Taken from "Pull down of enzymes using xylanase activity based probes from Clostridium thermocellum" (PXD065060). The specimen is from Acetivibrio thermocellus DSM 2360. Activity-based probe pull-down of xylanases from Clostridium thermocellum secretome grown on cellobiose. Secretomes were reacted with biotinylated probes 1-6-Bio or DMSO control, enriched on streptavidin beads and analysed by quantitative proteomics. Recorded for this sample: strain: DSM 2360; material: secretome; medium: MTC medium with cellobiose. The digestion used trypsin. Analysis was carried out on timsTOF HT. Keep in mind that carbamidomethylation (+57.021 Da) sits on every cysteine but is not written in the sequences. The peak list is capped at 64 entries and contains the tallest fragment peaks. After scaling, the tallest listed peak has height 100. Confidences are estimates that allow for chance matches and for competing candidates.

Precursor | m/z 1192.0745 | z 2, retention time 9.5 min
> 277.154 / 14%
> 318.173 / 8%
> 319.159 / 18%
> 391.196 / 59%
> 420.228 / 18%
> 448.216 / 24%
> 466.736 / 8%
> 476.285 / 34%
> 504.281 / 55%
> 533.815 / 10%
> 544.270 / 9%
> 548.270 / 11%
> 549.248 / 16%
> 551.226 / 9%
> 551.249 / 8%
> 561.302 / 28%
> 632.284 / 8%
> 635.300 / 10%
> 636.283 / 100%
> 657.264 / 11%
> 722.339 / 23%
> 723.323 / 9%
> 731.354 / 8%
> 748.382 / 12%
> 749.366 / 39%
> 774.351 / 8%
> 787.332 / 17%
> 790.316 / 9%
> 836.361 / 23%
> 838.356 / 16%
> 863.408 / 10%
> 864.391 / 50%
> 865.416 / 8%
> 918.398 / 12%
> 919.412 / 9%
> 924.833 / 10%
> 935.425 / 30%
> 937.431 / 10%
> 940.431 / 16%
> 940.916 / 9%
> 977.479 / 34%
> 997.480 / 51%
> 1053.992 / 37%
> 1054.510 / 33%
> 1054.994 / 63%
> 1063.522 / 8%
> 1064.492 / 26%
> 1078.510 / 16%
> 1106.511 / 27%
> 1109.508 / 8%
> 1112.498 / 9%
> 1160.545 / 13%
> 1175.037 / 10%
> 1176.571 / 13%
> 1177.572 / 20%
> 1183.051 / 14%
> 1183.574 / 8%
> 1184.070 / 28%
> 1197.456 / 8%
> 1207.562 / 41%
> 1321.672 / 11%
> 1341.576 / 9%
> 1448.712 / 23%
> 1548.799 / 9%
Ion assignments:
277.154 → b2
319.159 → y3
391.196 → b3
476.285 → a4
504.281 → b4
544.270 → b5-NH3
549.248 → y5
561.302 → b5
636.283 → y6
731.354 → y7-H2O
749.366 → y7
836.361 → b7
864.391 → y8
918.398 → b8-NH3
935.425 → b8
940.431 → y17^2+
977.479 → y9
1053.992 → y19^2+
1106.511 → y10
1176.571 → b10
1183.051 → prec-H2O^2+
1207.562 → y11
1448.712 → y13
Candidate: YINIGCDVQITELDISTEN[Deamidated]GK
Confidence: high
Alternative assignments: nothing close
Modified residues: deamidation on N19
Precursor mass error: +3.5 ppm
Matched intensity: 54%
Backbone bonds with an ion: 14 of 20
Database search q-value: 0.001
Protein's organism: Acetivibrio thermocellus
Order taken from the database: Y1-I2, C6-D7, Q9-I10, T17-E18, N19-K21